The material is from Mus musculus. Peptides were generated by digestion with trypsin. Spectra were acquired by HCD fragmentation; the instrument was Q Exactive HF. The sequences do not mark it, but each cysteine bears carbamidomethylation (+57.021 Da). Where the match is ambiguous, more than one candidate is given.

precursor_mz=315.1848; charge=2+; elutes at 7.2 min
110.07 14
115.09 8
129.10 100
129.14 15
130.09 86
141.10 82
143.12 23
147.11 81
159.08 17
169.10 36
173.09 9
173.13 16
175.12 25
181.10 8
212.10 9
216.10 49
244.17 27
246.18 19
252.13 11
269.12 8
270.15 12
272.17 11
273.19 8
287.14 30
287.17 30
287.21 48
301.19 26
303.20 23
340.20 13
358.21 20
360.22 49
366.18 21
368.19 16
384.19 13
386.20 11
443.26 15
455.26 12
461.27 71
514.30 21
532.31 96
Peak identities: y1-H2O 129.10; y1-NH3 130.09; a2 141.10; y1 147.11; internal TG 159.08; b2 169.10; internal AT 173.09; internal TGG 216.10; y2 246.18; b3-H2O 252.13; b3 270.15; internal ATGG 287.14; y3 303.20; y4 360.22; b5-H2O 366.18; b5 384.19; y5-H2O 443.26; y5 461.27; y6-H2O 514.30; y6 532.31
Top candidate: PATGGVK
Est. probability: 99%
Mods: none
Molecular formula: C27H48N8O9
Monoisotopic mass: 628.3544 Da
Precursor mass error: +1.0 ppm
Matched intensity: 71%
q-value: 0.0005
Observed mass: 628.355 Da